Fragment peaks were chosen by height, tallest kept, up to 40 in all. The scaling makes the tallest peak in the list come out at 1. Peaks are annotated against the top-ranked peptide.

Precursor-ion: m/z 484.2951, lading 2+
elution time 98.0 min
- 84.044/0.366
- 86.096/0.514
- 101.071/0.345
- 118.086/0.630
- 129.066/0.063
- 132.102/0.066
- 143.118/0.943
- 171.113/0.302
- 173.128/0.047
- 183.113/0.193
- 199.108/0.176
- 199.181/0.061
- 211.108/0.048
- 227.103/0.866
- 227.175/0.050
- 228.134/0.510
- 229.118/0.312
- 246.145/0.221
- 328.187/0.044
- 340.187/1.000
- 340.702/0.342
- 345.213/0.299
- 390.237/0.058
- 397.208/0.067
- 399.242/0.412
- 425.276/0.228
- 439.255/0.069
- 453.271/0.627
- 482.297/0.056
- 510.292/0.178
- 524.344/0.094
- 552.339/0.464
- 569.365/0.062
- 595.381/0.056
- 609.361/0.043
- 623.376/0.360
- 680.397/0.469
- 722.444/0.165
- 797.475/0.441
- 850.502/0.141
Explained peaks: 84.04 [Imm-E-H2O], 86.10 [Imm-L/I], 101.07 [Imm-Q], 118.09 [y1], 143.12 [a2], 171.11 [b2], 199.11 [PE-CO internal], 199.18 [LI-CO internal], 227.10 [PE internal], 227.18 [LI internal], 228.13 [y2-H2O], 229.12 [y2-NH3], 246.15 [y2], 328.19 [y3-NH3], 340.19 [IPE internal], 345.21 [y3], 397.21 [b4], 453.27 [IPEL internal], 482.30 [a5], 510.29 [b5], 552.34 [PELIV internal], 595.38 [a6], 623.38 [b6], 680.40 [PELIVQ internal], 722.44 [b7], 797.48 [y7], 850.50 [b8]
Putative peptide: GIPELIVQV, 0.99
Chemical formula: C45H78N10O13 | Error: +0.7 ppm | Intensity explained: 85% | Cleavages seen: 6 of 8 | Source protein: Anoctamin-8 (ANO8, Q9HCE9) | Organism: Homo sapiens | Precursor neutral mass: 966.576 Da | Residues whose order the peaks leave open: G1-I2, P3-E4

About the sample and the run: Sample origin: Homo sapiens. Recorded for this sample: run type: fraction series; strain: SK-N-MC expressing HLA-A*02:01; material: cells; health: Ewing sarcoma; treatment: interferon gamma; dose: 100 IU/mL; time: 24 h; extract: HLA class I peptides (bb7.2 immunoprecipitation); fraction: 10. No protease step here; the peptides were measured undigested. Measured on Orbitrap Fusion (HCD).